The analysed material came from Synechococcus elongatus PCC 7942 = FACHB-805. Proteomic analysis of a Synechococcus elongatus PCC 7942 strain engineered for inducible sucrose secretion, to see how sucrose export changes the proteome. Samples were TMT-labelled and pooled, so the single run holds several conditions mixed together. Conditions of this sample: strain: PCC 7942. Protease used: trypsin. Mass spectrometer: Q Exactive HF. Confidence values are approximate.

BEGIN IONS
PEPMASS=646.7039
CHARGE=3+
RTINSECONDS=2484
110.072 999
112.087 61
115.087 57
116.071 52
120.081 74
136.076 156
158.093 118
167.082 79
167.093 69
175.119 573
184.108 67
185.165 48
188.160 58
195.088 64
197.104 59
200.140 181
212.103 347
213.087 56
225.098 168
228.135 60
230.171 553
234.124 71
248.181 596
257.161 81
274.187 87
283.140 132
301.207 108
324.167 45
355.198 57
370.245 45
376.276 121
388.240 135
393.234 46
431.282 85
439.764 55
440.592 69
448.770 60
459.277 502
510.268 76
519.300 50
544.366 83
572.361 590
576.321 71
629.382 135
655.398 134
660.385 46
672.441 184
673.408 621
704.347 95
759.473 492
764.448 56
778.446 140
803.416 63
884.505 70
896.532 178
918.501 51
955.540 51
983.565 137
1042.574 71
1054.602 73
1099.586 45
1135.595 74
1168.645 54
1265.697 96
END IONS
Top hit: (tmt)-ASALTPNASHSVSVLVR
Confidence: firm, 99%
Modifications: a TMT 6/10/11-plex tag on the N-terminus
Calculated monoisotopic mass: 1937.0897 Da
Mass error: +0.1 ppm
Matched intensity: 72%
Backbone bonds with an ion: 13 of 16
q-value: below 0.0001
Source protein: Malate dehydrogenase (Oxaloacetate decarboxylating) (Synpcc7942_1297, Q31NP2)
Stretches of unproven order: V12-L15
Fragment assignments:
imm H 110.072
imm R-NH3 112.087
y_1-NH3 158.093
y_1 175.119
internal-PN-CO 184.108
internal-SH-CO 197.104
internal-PN 212.103
internal-SH 225.098
intact tag 230.171
y_2-NH3 257.161
y_2 274.187
internal-PNA 283.140
b_1 301.207
internal-HSV 324.167
y_3-NH3 370.245
b_2 388.240
a_3 431.282
y_8-H2O(2+) 439.764
y_8(2+) 448.770
b_3 459.277
a_4 544.366
b_4 572.361
b_5-H2O 655.398
y_6 672.441
b_5 673.408
y_7 759.473
b_7 884.505
y_8 896.532
b_8 955.540
y_9 983.565
b_9 1042.574
y_10 1054.602
y_11 1168.645
y_12 1265.697